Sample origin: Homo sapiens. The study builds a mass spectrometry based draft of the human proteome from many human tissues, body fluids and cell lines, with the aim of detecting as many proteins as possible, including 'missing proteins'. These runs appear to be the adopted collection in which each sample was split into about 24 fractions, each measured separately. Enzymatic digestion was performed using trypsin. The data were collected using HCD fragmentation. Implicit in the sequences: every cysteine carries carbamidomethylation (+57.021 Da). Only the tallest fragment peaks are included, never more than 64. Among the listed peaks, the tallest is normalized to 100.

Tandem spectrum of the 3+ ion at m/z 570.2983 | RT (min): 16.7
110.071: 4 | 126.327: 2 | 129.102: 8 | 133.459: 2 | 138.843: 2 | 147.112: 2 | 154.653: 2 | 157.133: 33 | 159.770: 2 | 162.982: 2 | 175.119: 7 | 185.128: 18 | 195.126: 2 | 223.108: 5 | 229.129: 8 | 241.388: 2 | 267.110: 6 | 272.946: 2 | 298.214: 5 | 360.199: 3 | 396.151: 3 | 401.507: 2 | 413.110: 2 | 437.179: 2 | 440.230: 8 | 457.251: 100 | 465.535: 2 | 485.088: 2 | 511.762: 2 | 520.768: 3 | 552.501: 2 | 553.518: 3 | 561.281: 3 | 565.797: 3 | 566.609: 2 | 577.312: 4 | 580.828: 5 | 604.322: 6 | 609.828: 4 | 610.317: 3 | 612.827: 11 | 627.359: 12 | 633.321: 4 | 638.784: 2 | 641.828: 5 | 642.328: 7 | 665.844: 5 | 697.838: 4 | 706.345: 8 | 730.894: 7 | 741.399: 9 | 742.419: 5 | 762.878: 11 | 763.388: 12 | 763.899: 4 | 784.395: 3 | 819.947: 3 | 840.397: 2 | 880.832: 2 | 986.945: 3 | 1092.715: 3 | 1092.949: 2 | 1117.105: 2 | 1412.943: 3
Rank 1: ALIEHEM[Oxidation]KNGIPANR [very high]
Mass error: +0.3 ppm | Taxon: Homo sapiens | Measured neutral mass: 1707.873 Da | Stretches of unproven order: A1-L2, H5-M7, G10-I11, A13-N14
Interpreted peaks: {"110.07": "Imm-H", "157.13": "a2", "175.12": "y1", "185.13": "b2", "229.13": "y4(2+)", "267.11": "internal EH", "298.21": "b3", "360.20": "y3", "396.15": "internal EHE", "440.23": "y4-17", "457.25": "y4", "561.28": "b10-18(2+)", "627.36": "y6", "641.83": "y11(2+)", "642.33": "y11(2+) M+1", "697.84": "y12-17(2+)", "706.35": "y12(2+)", "741.40": "y7", "762.88": "y13(2+)", "840.40": "b7"}